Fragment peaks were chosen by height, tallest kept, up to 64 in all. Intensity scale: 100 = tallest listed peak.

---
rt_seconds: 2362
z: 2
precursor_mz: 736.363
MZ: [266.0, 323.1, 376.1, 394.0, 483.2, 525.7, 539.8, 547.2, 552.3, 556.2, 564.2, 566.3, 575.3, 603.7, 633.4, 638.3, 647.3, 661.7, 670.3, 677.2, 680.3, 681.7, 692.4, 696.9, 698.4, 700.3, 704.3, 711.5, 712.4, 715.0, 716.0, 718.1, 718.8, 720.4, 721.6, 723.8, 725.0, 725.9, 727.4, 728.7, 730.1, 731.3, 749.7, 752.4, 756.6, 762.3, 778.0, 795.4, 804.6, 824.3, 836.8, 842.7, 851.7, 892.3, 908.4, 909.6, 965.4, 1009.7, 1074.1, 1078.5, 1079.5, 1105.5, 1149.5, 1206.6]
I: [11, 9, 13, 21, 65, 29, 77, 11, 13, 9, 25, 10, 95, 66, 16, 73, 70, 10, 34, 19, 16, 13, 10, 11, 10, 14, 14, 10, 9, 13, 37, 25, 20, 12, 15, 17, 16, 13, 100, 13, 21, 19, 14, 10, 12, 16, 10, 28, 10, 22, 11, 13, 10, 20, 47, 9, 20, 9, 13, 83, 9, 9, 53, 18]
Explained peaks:
m/z 266.0: y2
m/z 323.1: y3
m/z 394.0: y4
m/z 564.2: y6
m/z 677.2: y7
m/z 552.3: b3
m/z 680.3: b4
m/z 795.4: b5
m/z 908.4: b6
m/z 965.4: b7
m/z 483.2: b7^2
m/z 1078.5: b8
m/z 539.8: b8^2
m/z 1149.5: b9
m/z 575.3: b9^2
m/z 1206.6: b10
m/z 603.7: b10^2
m/z 647.3: b11^2
m/z 376.1: y4-H2O
m/z 727.4: precursor-H2O^2
m/z 909.6: b6+i
m/z 1079.5: b8+i
Peptide: (tmt)-AHNQDLGLAGSC(cam) (0.99)
Mods: a TMT 6/10/11-plex tag on the N-terminus and carbamidomethylation on C12 | Calculated monoisotopic mass: 1470.7088 Da | Bond coverage: 9 of 11 | Observed mass: 1470.711 Da | Specificity: one end was not made by the enzyme | Order not shown by the fragments: A1-N3

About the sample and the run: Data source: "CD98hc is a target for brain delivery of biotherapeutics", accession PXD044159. Sample source (organism): Homo sapiens. The digest was prepared with trypsin. Measured on Orbitrap Fusion (CID). Expect fragment mass errors of up to 0.5 m/z.